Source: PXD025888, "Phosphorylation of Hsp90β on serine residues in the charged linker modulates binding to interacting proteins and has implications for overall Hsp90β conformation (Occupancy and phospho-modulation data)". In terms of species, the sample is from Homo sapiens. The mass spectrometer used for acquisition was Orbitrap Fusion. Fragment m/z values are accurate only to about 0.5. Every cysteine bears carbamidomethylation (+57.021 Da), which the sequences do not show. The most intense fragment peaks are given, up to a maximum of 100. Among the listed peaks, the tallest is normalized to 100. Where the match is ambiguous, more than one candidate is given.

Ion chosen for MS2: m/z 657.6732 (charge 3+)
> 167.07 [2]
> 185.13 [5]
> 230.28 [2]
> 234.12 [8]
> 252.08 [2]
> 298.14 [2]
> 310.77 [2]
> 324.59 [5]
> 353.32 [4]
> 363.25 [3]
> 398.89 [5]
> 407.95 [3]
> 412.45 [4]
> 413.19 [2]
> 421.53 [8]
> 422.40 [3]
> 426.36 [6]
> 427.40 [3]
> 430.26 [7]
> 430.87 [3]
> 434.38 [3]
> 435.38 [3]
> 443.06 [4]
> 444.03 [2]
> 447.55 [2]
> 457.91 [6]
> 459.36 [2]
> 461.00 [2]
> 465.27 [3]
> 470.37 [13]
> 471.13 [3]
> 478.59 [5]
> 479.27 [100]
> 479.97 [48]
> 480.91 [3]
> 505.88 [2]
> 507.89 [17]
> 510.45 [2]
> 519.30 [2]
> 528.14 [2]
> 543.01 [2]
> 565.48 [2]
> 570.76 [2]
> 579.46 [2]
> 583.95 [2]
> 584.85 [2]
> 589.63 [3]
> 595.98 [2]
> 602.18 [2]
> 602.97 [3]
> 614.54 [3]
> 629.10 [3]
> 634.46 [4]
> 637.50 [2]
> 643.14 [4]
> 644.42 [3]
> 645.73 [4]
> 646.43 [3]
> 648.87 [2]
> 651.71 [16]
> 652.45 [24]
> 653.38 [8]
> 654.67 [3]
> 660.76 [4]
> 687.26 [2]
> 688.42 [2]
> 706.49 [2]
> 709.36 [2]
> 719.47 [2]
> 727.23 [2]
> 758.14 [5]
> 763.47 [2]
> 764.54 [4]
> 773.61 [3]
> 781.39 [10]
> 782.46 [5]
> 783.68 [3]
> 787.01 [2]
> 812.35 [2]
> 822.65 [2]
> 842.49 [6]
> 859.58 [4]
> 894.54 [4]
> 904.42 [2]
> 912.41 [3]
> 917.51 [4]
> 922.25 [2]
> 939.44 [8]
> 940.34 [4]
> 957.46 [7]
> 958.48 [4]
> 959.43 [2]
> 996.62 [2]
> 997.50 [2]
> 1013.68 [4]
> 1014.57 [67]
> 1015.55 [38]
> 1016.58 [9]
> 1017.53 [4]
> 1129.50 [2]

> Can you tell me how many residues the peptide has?
A total of 16 residues.

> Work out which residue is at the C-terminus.
Arginine (R)

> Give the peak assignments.
185.13 is y1 +R[Label:13C(6)15N(4)] | 298.14 is y2 +L | 426.36 is y3 +Q | 652.45 is y5 +PE | 781.39 is y6 +E | 917.51 is y7 +K[Label:13C(6)15N(2)] | 1014.57 is y8 +P | 507.89 is y8++ | 519.30 is b4 | 842.49 is b7 +EGH | 957.46 is b8 +D | 479.27 is b8++ | 939.44 is b8-H2O | 470.37 is b8-H2O++ | 653.38 is y5 isotope | 782.46 is y6 isotope | 940.34 is b8-H2O isotope | 958.48 is b8 isotope | 1015.55 is y8 isotope

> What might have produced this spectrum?
R[Label:13C(6)15N(4)]R[Label:13C(6)15N(4)]GEEGHDPK[Label:13C(6)15N(2)]EPEQLR[Label:13C(6)15N(4)] (99%)